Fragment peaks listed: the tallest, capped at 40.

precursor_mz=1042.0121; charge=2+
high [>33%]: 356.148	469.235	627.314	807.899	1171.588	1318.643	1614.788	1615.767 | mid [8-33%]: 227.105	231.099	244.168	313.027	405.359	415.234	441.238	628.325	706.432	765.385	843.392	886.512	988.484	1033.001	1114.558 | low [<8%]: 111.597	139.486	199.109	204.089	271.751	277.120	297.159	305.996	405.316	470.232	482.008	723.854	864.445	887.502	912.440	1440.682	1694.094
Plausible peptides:
1) PEELPAQFGGTLTDPDGNPK (near certain)
Formula: C91H139N23O33 | Error: +9.2 ppm | Bond coverage: 10 of 19 | Source protein: SEC14-like protein 3 (SEC14L3, Q9UDX4) | Measured neutral mass: 2082.010 Da
Fragment ions: 199.109 -> a2; 227.105 -> b2; 244.168 -> y2; 297.159 -> PAQ internal; 356.148 -> b3; 415.234 -> y4; 441.238 -> a4; 469.235 -> b4; 627.314 -> y6; 723.854 -> y14^2+; 765.385 -> b7; 807.899 -> y16^2+; 843.392 -> y8; 864.445 -> y17^2+; 1033.001 -> precursor-H2O^2+; 1114.558 -> y11; 1318.643 -> y13; 1614.788 -> y16

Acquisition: The sample was obtained from Homo sapiens. Note that fragmentation was by HCD.